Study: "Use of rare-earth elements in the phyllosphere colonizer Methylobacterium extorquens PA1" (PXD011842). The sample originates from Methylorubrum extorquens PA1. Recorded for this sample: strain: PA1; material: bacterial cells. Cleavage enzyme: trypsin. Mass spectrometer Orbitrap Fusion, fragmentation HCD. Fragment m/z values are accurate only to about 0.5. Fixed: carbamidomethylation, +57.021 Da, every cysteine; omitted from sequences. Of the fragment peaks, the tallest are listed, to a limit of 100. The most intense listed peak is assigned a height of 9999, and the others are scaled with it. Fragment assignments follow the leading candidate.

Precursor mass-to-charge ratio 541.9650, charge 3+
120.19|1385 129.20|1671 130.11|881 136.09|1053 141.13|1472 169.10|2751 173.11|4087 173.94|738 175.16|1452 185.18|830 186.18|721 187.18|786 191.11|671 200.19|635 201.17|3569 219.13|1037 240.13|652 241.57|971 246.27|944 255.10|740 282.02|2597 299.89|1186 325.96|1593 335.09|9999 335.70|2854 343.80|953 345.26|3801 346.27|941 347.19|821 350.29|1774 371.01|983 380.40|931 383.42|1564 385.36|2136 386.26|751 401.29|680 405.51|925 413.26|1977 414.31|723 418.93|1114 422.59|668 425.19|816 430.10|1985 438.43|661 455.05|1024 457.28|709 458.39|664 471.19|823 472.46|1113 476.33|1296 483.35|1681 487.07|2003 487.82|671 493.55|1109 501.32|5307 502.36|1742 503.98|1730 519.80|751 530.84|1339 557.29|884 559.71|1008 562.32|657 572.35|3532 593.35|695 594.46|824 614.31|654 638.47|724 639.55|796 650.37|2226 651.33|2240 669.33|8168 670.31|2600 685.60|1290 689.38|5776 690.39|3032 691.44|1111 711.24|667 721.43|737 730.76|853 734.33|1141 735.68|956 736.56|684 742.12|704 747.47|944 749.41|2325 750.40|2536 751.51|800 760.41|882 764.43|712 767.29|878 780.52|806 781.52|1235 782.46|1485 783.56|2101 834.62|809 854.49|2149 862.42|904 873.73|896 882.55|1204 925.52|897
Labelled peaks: [(175.16, "y1"), (501.32, "y5"), (572.35, "y6"), (669.33, "y7"), (854.49, "y10"), (925.52, "y11"), (413.26, "b4"), (255.10, "y2-NH3"), (651.33, "y7-H2O"), (169.10, "b2-H2O"), (502.36, "y5 13C"), (670.31, "y7 13C")]
Potential peptides: {"VSLIAQSAGGAPAAGTPR": "confident, 99%"}
Modifications: none | Calculated monoisotopic mass: 1622.8740 Da | Matched intensity: 22% | Bond coverage: 7 of 17 | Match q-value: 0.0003 | Source protein: Protein TolR (tolR, A0AAX3WMH1) | Taxon: Methylorubrum extorquens | Observed mass: 1622.873 Da | Residues the ladder does not order: V1-I4, A5-S7, G9-A11, A14-P17